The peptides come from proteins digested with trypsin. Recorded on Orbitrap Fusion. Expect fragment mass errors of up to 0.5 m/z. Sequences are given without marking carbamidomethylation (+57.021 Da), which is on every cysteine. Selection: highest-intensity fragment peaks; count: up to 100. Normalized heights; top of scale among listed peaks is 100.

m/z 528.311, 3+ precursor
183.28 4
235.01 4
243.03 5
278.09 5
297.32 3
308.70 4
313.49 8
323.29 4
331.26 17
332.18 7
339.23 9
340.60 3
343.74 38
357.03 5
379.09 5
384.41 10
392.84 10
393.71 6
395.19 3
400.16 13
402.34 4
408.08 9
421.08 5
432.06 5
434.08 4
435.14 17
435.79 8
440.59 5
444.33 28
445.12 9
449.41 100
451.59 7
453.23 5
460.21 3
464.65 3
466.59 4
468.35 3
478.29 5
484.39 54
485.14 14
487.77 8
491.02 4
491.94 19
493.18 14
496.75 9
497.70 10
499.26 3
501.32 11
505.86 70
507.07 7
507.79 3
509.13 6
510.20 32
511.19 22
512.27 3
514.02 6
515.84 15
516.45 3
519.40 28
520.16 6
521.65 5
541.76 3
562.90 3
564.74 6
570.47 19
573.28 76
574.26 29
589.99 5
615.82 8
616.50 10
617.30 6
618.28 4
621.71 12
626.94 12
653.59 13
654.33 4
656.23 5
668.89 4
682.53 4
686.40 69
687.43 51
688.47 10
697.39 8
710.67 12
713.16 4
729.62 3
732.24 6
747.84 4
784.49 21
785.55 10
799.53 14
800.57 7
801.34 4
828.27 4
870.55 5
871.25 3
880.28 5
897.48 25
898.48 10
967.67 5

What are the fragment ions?
331.26 (y3 +PSK); 444.33 (y4 +I); 573.28 (y5 +E); 686.40 (y6 +L); 343.74 (y6++); 799.53 (y7 +I); 400.16 (y7++); 870.55 (y8 +A); 435.79 (y8++); 967.67 (y9 +P); 484.39 (y9++); 653.59 (y12++ +KPI); 710.67 (y13++ +N); 278.09 (b2 +YN); 616.50 (b5 +KPI); 784.49 (b7 +PA); 392.84 (b7++); 897.48 (b8 +I); 449.41 (b8++); 505.86 (b9++ +L); 570.47 (b10++ +E); 626.94 (b11++ +I); 574.26 (y5 isotope); 785.55 (b7 isotope); 800.57 (y7 isotope); 898.48 (b8 isotope)

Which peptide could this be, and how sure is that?
YNKPIPAILEIPSK, confident